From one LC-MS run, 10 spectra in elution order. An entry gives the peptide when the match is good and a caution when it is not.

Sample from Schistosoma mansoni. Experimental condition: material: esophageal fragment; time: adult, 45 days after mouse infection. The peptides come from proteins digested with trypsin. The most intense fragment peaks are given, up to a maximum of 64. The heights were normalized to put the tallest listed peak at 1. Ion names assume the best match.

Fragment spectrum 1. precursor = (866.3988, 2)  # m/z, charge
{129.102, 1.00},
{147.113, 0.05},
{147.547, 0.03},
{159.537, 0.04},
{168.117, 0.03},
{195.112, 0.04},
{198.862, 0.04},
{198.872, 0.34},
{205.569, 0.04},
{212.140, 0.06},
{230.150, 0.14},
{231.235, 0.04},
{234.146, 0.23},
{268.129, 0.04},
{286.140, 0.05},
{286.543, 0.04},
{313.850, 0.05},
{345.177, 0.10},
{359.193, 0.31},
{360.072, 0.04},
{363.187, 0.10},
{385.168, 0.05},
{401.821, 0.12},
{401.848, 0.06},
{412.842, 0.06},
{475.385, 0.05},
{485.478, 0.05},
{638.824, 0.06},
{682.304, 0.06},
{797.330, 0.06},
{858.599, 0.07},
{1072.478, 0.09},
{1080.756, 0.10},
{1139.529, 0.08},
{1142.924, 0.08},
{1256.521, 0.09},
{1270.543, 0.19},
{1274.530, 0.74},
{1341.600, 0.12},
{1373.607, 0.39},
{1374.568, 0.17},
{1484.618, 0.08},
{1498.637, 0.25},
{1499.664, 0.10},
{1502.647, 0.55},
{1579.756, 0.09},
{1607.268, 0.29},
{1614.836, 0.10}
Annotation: y1+ at 147.113, y2+ at 234.146, y3+ at 363.187, y9+ at 1072.478, y11+ at 1274.530, y12+ at 1373.607, y13+ at 1502.647, b2+ at 230.150, b3+ at 359.193, b7+ at 797.330, b11+ at 1270.543, y1-H2O+ at 129.102, y3-H2O+ at 345.177, y11-H2O+ at 1256.521, b2-H2O+ at 212.140
Peptide: TKEVSDDESEKVESK, carrying a sodium ion in place of a proton (+21.982 Da) at an undetermined site 0.90

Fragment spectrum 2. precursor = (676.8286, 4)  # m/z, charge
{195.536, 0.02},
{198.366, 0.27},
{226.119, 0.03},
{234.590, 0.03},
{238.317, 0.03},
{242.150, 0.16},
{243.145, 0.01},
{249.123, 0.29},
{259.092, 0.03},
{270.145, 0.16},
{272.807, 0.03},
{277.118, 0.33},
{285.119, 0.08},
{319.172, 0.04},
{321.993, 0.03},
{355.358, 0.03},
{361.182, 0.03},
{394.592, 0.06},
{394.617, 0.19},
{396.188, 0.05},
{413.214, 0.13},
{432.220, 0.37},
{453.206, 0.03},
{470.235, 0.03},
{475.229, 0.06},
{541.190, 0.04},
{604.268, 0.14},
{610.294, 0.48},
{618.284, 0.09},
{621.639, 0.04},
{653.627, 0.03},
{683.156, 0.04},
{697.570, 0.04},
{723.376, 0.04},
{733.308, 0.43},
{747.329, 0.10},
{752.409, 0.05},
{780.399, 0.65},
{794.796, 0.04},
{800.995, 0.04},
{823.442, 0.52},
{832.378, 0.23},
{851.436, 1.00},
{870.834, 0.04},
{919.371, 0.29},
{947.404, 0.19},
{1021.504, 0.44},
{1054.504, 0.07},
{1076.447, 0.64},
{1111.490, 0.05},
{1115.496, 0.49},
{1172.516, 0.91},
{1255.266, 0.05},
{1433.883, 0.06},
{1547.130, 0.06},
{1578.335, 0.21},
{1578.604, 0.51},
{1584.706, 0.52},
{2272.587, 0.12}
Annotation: y3+ at 319.172, y4+ at 432.220, y6+ at 618.284, y7+ at 747.329, y9+ at 919.371, y11+ at 1115.496, y12+ at 1172.516, b6+ at 610.294, b7+ at 723.376, b8+ at 780.399, b9+ at 851.436, b11+ at 1021.504, a8+ at 752.409, a9+ at 823.442, internal-IGA at 242.150, internal-NK at 243.145, internal-P(+15.99)GV at 270.145, internal-P(+15.99)GN at 285.119, internal-P(+15.99)GNK at 413.214, internal-P(+15.99)GNKG at 470.235
Peptide: RGPP(+15.99)GEIGAP(+15.99)GVP(+15.99)GNKGPVGDEGEP(+15.99)GSR 0.35

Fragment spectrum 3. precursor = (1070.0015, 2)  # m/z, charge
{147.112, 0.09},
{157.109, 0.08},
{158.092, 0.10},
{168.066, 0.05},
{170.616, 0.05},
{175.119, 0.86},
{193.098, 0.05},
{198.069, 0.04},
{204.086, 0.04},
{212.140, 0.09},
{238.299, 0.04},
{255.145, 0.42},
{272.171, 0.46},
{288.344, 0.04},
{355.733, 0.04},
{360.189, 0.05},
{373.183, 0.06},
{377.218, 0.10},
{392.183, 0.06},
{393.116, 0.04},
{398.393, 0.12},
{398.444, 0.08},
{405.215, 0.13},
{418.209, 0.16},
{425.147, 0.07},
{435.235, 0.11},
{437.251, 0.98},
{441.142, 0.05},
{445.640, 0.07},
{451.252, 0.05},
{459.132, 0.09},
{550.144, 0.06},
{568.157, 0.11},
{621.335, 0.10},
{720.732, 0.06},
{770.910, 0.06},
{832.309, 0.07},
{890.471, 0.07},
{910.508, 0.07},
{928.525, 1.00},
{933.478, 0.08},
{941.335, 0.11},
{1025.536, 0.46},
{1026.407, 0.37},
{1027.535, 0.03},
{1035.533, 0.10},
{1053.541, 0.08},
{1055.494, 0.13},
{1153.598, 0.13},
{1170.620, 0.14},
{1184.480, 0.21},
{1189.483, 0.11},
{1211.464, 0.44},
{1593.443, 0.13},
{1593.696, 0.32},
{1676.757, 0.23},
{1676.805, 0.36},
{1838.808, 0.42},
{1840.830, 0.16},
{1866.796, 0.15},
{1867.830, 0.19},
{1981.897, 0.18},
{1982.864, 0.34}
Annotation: y1+ at 175.119, y2+ at 272.171, y3+ at 435.235, y5+ at 621.335, y8+ at 928.525, y10+ at 1170.620, b7+ at 832.309, b10+ at 1211.464, b16+ at 1867.830, y1-H2O+ at 157.109, y1-NH3+ at 158.092, y2-NH3+ at 255.145, y3-NH3+ at 418.209, y8-H2O+ at 910.508, y9-NH3+ at 1025.536, y10-NH3+ at 1153.598, internal-VYP at 360.189
Peptide: FGEESPYHQNPPLSVYPR with a sodium ion in place of a proton (+21.982 Da) (unlocalised) 0.40

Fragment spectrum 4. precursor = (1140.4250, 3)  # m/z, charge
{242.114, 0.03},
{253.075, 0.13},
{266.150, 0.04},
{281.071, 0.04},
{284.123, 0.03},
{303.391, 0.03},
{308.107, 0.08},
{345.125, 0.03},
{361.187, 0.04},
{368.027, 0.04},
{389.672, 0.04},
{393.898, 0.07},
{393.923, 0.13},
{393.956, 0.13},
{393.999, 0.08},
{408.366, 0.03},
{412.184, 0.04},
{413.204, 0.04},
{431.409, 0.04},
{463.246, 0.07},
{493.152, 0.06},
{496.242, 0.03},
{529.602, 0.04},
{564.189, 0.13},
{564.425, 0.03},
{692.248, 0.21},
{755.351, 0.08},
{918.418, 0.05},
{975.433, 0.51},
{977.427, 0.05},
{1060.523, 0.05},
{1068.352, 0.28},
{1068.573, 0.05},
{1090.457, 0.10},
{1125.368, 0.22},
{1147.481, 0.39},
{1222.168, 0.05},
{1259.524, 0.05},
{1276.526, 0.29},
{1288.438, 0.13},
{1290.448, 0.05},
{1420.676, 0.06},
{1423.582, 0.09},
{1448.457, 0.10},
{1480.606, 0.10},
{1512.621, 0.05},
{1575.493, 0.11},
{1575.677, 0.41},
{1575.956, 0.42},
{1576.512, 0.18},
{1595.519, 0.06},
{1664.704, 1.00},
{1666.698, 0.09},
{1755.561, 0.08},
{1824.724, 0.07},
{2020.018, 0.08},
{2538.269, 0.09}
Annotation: y3+ at 463.246, y5+ at 755.351, y6+ at 918.418, y7+ at 975.433, y8+ at 1090.457, y9+ at 1147.481, y10+ at 1276.526, y11+ at 1423.582, y12+ at 1480.606, y14+ at 1664.704, y15+ at 1824.724, b2+ at 281.071, b4+ at 493.152, b5+ at 564.189, b6+ at 692.248, b9+ at 1068.352, b10+ at 1125.368, b11+ at 1288.438, b12+ at 1448.457, b13+ at 1595.519, b14+ at 1755.561, y10-NH3+ at 1259.524, a2+ at 253.075, internal-PSG at 242.114, internal-PDA at 284.123, internal-C(+57.02)F at 308.107, internal-C(+57.02)PS at 345.125, internal-PDAQ at 412.184
Peptide: C(+39.99)HPDAQC(+57.02)TDGYC(+57.02)FC(+57.02)PSGFEGDGYYEC(+57.02)KR 0.75

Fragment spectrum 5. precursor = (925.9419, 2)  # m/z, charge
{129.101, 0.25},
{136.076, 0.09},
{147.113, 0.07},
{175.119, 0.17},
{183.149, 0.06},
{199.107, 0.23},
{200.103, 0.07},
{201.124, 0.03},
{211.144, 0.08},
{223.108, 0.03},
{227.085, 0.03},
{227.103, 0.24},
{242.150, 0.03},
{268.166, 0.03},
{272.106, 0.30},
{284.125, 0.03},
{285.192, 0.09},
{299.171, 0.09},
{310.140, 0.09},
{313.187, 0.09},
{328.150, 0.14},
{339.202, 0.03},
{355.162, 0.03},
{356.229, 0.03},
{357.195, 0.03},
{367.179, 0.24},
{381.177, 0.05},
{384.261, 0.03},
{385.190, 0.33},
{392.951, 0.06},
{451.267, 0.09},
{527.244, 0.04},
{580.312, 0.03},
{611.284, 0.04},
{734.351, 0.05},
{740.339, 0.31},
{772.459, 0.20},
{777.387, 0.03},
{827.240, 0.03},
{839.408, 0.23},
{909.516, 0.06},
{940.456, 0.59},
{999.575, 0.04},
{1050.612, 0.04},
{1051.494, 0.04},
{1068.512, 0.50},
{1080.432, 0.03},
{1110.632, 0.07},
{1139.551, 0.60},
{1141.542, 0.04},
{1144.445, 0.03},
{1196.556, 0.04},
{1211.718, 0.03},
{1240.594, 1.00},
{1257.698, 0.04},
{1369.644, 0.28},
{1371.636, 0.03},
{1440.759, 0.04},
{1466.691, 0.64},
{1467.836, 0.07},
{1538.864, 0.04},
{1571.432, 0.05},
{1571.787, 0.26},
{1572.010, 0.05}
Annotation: y1+ at 175.119, y3+ at 451.267, y4+ at 580.312, y5+ at 740.339, y6+ at 839.408, y7+ at 940.456, y8+ at 1068.512, y9+ at 1139.551, y10+ at 1240.594, y11+ at 1369.644, y12+ at 1466.691, b2+ at 272.106, b3+ at 385.190, b5+ at 611.284, y8-NH3+ at 1051.494, b3-H2O+ at 367.179, a3+ at 357.195, internal-IP-CO at 183.149, internal-PE-CO at 199.107, internal-AQ at 200.103, internal-TV at 201.124, internal-IP at 211.144, internal-PE at 227.103, internal-PET-H2O at 310.140, internal-PET at 328.150, internal-PETAQ at 527.244, immonium Y at 136.076
Peptide: C(+39.99)KIPETAQTVC(+57.02)EYIR 0.75

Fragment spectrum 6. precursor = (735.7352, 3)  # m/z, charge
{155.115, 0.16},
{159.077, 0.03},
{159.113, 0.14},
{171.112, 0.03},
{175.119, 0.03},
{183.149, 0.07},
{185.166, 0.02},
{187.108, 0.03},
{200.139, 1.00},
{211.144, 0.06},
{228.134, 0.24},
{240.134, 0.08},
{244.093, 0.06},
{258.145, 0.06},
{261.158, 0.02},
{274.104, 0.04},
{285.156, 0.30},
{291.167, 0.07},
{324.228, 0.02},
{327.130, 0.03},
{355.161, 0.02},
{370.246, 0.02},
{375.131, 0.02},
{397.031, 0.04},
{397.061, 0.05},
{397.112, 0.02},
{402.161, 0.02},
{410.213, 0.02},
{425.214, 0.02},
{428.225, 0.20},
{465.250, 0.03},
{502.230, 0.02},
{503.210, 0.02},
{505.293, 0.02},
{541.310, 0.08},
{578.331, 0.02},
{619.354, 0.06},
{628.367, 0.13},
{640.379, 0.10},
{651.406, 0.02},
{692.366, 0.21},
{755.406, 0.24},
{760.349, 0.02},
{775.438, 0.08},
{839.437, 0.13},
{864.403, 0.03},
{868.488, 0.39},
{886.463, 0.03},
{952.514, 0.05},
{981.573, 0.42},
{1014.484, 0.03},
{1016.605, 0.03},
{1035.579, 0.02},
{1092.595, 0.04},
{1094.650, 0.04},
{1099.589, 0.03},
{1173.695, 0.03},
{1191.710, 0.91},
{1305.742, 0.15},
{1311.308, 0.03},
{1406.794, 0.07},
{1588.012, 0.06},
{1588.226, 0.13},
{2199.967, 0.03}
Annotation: y3+ at 291.167, y4+ at 428.225, y5+ at 541.310, y6+ at 640.379, y7+ at 755.406, y8+ at 868.488, y9+ at 981.573, y10+ at 1094.650, y11+ at 1191.710, y12+ at 1305.742, y13+ at 1406.794, b2+ at 228.134, b3+ at 285.156, b10+ at 1014.484, y4-H2O+ at 410.213, y11-H2O+ at 1173.695, y18-NH3++ at 952.514, a2+ at 200.139, internal-SA at 159.077, internal-IG at 171.112, internal-PL-CO at 183.149, internal-PL at 211.144, internal-GIS-H2O at 240.134, internal-DQ at 244.093, internal-GIS at 258.145, internal-SAD at 274.104, internal-PLL at 324.228, internal-SADQ at 402.161, internal-PLLIDV at 651.406
Peptide: (+57.02)-GIGISADQTNPLLIDVLHGSK 0.70

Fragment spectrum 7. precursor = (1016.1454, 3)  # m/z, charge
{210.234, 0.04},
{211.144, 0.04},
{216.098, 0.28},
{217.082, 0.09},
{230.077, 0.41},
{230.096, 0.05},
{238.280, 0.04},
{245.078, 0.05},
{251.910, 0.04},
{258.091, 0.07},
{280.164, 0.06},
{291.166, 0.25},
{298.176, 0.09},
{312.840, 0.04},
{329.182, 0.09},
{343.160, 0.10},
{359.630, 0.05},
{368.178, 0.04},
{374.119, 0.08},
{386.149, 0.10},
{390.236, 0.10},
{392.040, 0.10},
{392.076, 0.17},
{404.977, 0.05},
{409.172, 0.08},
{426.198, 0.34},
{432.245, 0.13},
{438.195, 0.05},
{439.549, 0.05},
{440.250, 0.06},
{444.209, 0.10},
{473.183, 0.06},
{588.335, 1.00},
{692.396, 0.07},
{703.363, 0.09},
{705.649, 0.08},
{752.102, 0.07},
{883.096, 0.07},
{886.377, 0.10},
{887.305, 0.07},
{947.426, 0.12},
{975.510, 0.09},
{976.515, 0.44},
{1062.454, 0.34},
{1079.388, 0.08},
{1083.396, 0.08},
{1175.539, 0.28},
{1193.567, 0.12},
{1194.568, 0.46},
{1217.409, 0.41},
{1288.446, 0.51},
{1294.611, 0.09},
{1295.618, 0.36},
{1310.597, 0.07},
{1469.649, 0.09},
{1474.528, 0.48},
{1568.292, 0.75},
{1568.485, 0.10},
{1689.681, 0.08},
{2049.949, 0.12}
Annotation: y3+ at 291.166, y4+ at 390.236, y6+ at 588.335, y7+ at 703.363, y9+ at 947.426, y10+ at 1062.454, y11+ at 1175.539, b2+ at 216.098, b3+ at 329.182, internal-PLS-H2O at 280.164, internal-PLS at 298.176, internal-PC(+57.02)Q at 386.149, internal-PLSAA at 440.250, internal-PC(+57.02)QS at 473.183
Peptide: TNLPLSAAFAPC(+57.02)QSN(+0.98)GLQLDDEDPTVGSK 0.80

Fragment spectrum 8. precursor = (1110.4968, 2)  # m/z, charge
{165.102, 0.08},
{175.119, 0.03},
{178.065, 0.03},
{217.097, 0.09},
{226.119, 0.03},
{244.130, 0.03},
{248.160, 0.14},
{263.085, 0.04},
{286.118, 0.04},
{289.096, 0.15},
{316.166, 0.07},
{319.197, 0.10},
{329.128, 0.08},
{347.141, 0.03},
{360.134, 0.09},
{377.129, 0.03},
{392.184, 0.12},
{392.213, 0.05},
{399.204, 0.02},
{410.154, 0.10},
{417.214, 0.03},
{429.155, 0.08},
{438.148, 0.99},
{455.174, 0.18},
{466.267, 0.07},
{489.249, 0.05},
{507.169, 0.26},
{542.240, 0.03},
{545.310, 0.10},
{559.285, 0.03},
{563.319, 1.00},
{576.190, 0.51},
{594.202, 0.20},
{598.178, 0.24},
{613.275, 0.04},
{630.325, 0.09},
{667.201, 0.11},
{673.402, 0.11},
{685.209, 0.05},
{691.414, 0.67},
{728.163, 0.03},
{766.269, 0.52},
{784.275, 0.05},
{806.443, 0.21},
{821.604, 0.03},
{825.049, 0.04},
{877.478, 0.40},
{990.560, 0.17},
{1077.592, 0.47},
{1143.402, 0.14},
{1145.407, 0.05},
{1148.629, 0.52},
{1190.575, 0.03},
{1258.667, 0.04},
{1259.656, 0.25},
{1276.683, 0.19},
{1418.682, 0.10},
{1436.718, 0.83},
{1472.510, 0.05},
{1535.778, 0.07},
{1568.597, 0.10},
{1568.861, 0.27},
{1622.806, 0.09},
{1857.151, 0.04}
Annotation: y2+ at 248.160, y3+ at 319.197, y4+ at 466.267, y5+ at 563.319, y6+ at 691.414, y7+ at 806.443, y8+ at 877.478, y9+ at 990.560, y10+ at 1077.592, y11+ at 1148.629, y12+ at 1276.683, y13+ at 1436.718, y14+ at 1535.778, y15+ at 1622.806, b3+ at 438.148, b4+ at 598.178, b5+ at 685.209, b6+ at 784.275, b9+ at 1143.402, y5-H2O+ at 545.310, y6-H2O+ at 673.402, y12-H2O+ at 1258.667, y12-NH3+ at 1259.656, b5-H2O+ at 667.201, b6-H2O+ at 766.269, a2+ at 263.085, a3+ at 410.154, internal-DK at 244.130, internal-C(+57.02)Q at 289.096, internal-PFA at 316.166, internal-C(+57.02)QA at 360.134, internal-PFAT at 417.214, internal-FFC(+57.02) at 455.174, internal-C(+57.02)SVC(+57.02) at 507.169
Peptide: C(+39.99)FFC(+57.02)SVC(+57.02)QASLADKPFATK 0.70

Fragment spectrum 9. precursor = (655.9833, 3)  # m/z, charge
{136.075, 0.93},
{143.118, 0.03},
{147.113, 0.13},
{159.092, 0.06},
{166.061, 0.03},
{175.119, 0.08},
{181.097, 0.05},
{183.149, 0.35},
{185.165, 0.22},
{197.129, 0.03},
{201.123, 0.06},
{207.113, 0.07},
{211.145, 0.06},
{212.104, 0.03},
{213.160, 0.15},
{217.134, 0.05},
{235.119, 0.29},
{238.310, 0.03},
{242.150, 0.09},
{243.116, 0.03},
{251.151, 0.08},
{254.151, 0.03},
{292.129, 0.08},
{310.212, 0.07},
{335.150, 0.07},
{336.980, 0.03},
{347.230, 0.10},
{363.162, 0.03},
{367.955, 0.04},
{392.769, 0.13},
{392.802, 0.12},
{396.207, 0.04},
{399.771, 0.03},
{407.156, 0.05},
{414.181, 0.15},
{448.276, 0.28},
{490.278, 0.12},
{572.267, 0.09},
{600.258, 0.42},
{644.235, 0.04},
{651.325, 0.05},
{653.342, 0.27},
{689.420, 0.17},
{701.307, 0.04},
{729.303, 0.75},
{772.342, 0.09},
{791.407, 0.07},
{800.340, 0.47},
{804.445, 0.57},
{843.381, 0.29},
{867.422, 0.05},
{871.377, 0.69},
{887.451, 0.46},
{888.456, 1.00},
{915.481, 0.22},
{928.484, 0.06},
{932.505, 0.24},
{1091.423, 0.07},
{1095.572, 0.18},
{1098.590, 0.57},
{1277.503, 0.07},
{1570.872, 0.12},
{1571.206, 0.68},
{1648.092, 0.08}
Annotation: none made
Peptide: unknown

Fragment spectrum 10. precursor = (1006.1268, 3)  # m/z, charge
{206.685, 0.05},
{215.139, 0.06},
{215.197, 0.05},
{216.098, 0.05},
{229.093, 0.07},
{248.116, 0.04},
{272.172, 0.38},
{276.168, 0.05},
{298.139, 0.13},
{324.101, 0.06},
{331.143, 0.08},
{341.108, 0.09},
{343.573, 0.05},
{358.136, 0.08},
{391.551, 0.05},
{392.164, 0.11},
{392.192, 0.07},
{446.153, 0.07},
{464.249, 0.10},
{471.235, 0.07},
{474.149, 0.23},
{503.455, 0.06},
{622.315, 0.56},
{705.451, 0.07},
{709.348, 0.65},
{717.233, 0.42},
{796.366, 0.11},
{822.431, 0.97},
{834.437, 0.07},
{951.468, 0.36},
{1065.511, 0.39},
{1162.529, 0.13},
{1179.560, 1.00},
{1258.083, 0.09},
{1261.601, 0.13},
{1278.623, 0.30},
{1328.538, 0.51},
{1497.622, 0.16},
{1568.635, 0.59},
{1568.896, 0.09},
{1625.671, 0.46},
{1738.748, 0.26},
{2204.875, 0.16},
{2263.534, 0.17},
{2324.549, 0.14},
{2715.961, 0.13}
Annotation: y2+ at 276.168, y4+ at 464.249, y6+ at 622.315, y7+ at 709.348, y8+ at 822.431, y9+ at 951.468, y10+ at 1065.511, y11+ at 1179.560, y12+ at 1278.623, b3+ at 331.143, b6+ at 717.233, b11+ at 1328.538, b14+ at 1625.671, b15+ at 1738.748, y11-NH3+ at 1162.529, y12-NH3+ at 1261.601, internal-NN at 229.093, internal-PAE at 298.139, internal-NNE at 358.136
Peptide: C(+57.02)LGC(+57.02)Q(-17.03)DIVDHFPAEIVNNELSGTSTTR 0.70